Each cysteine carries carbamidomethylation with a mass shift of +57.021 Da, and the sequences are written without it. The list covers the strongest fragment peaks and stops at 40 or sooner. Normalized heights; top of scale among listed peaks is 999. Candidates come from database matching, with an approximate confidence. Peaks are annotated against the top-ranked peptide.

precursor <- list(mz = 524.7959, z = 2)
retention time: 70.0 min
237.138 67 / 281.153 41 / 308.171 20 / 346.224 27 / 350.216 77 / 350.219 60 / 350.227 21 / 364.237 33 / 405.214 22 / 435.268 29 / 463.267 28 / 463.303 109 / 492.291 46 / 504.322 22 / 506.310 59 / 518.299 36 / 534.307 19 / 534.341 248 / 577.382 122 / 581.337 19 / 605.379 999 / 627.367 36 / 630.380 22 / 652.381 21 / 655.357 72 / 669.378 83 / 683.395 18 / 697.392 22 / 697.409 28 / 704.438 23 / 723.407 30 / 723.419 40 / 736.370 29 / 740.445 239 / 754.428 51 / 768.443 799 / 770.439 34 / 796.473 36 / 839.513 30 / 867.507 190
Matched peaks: 281.15 is y2, 237.14 is b2, 350.22 is b3, 463.30 is b4, 534.34 is b5, 605.38 is b6, 768.44 is b7, 867.51 is b8, 577.38 is a6, 740.45 is a7, 839.51 is a8, 364.24 is int(HLL), 405.21 is int(AAYV)
ID: VHLLAAYVY
Reliability: confident, 99%
Lower-ranked matches: none
Formula: C52H77N11O12; Calculated mass: 1047.5753 Da; Matched intensity: 76%; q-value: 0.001; Neutral mass: 1047.577 Da; Peptide ends: one end was not made by the enzyme; Residues whose order the peaks leave open: V1-H2

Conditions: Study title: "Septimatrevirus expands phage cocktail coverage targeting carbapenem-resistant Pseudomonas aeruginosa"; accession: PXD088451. Proteins were cut into peptides with trypsin. MS instrument: timsTOF HT.